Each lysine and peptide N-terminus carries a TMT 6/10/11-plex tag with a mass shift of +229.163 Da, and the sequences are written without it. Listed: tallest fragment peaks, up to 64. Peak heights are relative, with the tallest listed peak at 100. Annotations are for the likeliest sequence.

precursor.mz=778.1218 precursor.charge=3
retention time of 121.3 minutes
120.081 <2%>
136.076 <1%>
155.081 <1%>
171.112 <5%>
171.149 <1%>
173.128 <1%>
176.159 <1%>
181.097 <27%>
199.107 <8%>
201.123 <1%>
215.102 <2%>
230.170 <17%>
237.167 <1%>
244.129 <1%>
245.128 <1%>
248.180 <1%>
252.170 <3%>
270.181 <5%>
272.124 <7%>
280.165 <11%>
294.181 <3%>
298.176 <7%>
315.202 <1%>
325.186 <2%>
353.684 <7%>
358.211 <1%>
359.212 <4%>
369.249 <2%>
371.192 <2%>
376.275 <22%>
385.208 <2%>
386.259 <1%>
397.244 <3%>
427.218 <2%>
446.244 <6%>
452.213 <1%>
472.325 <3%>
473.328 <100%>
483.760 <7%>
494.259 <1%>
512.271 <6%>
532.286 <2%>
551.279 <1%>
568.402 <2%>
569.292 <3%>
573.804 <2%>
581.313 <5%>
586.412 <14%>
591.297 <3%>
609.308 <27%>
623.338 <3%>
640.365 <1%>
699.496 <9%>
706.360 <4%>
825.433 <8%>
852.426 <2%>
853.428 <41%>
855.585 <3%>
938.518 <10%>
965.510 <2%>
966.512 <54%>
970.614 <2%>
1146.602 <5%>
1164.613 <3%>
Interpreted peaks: 376.275 y1; 473.328 y2; 237.167 y2 2+; 586.412 y3; 699.496 y4; 855.585 y6; 970.614 y7; 359.212 b1; 446.244 b2; 609.308 b3; 706.360 b4; 853.428 b5; 966.512 b6; 1164.613 b8; 568.402 y3-H2O; 591.297 b3-H2O; 1146.602 b8-H2O; 581.313 a3; 825.433 a5; 938.518 a6; 171.112 internal PT-CO; 173.128 internal TV-CO; 181.097 internal PT-H2O; 199.107 internal PT; 201.123 internal TV; 215.102 internal VD; 245.128 internal PF; 270.181 internal GVL; 272.124 internal VDG; 280.165 internal PTV-H2O; 298.176 internal PTV; 358.211 internal PFL; 371.192 internal VVDG; 385.208 internal DGVL; 397.244 internal PTVV; 512.271 internal PTVVD; 569.292 internal PTVVDG; 120.081 F immonium; 136.076 Y immonium; 230.170 intact tag
Suggested sequence: ESYPFLPTVVDGVLLPK (99%)
Modified residues: only the fixed ones
Elemental formula: C106[13C]8H180N20[15N]2O29
Theoretical neutral mass: 2331.3496 Da
Error: -2.6 ppm
Bond coverage: 13 of 16
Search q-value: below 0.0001
Source protein: Carboxylic ester hydrolase (LOC100051065, A0A3Q2LAR7)
Position in protein: 313-329
Neutral mass: 2331.344 Da

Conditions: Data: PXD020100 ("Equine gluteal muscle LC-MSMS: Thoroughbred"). Derived from Equus caballus. Recorded for this sample: strain: Thoroughbred; material: gluteus medius muscle; mixed groups: 5 RER-susceptible and 5 control horses in one TMT11 multiplex. Proteins were digested with trypsin. The instrument in this experiment was Q Exactive HF.